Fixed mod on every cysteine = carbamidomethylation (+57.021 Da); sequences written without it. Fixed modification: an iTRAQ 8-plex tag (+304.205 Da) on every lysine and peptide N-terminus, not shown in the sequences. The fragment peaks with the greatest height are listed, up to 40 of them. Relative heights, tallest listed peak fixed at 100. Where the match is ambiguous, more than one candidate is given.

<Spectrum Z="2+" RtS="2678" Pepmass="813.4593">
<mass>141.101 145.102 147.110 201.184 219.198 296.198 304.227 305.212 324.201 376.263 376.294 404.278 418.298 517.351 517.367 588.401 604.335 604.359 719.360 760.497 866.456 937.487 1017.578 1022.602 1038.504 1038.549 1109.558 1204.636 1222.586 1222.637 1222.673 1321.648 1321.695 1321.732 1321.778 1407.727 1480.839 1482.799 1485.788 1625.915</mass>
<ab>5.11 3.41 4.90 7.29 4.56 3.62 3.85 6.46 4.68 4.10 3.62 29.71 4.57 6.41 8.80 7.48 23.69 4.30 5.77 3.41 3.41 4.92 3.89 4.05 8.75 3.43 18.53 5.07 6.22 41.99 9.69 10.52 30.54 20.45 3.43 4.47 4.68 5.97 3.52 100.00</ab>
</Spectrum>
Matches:
1. VLATAFDTTLGGR - 99%
Formula: C65[13C]7H120N19[15N]O22
Precursor error: -3.1 ppm
Intensity explained: 61%
Bonds covered: 7 of 12
Protein match: Heat shock 70 kDa protein 4 (Hspa4, Q61316)
Residues: 222-234
Species: Mus musculus
Identified fragments: 1625.915 [parent], 1222.637 [y12], 404.278 [b1], 604.335 [y6], 1109.558 [y11], 517.367 [b2], 1038.504 [y10], 588.401 [b3], 305.212 [intact tag], 719.360 [y7], 1204.636 [y12-H2O], 937.487 [y9], 1022.602 [b7], 760.497 [b5]

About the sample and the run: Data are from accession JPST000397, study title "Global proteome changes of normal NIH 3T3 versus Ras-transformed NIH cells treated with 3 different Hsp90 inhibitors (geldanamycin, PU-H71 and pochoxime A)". The material is from Mus musculus. Conditions of this sample: material: cultured fibroblast cells; time: 24 h treatment; medium: DMEM with 10% fetal bovine serum; mixed in run: normal NIH-3T3 and Ras-transformed NIH-3T3 cells treated with vehicle (DMSO), geldanamycin, PU-H71 or pochoxime A. The peptides come from proteins digested with trypsin. The data come from TripleTOF 5600.